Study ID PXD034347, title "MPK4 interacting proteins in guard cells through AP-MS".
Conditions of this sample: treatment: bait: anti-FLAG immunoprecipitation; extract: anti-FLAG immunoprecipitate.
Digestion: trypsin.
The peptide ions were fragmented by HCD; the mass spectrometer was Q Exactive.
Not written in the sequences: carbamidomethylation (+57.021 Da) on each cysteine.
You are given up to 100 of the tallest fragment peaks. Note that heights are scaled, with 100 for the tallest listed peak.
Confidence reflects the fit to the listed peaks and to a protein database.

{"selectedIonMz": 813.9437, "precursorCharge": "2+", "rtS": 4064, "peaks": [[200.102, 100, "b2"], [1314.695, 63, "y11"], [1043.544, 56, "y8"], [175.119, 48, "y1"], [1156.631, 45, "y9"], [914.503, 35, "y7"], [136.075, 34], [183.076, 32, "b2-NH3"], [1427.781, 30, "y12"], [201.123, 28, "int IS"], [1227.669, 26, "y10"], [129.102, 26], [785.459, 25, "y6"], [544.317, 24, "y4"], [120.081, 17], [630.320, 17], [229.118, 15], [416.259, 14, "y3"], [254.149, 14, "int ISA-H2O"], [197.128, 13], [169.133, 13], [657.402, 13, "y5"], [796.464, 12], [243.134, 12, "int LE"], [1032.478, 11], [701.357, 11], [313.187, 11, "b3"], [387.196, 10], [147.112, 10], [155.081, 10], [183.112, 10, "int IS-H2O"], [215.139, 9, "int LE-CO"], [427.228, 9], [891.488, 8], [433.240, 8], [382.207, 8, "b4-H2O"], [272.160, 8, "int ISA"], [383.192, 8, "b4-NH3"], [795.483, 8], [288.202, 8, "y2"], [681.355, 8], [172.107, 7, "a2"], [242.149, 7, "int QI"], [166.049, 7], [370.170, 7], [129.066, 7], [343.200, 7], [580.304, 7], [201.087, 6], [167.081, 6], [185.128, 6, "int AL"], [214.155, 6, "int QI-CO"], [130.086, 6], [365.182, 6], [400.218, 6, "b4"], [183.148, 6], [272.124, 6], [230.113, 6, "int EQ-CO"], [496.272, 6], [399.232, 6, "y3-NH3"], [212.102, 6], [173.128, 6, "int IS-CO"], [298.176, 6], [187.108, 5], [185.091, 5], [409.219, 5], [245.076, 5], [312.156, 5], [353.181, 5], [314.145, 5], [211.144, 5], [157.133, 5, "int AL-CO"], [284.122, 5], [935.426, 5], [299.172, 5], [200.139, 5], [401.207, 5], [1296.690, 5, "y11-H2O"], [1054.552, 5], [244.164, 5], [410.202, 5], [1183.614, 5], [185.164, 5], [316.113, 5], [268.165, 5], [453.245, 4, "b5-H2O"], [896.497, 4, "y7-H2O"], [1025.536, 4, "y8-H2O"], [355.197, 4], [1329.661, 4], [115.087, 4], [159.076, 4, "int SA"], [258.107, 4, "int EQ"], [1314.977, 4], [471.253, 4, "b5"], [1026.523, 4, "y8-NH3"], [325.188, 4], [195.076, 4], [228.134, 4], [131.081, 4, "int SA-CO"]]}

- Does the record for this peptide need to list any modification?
  The answer is no.

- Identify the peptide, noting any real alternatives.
  1. AQISALEEQLQQIR 99%

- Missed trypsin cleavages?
  No, none.

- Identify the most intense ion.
  Assignment for m/z 200.102: b2, i.e. the first 2 residues (AQ), charge 1+.

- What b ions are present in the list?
  b2, b3, b4 and b5.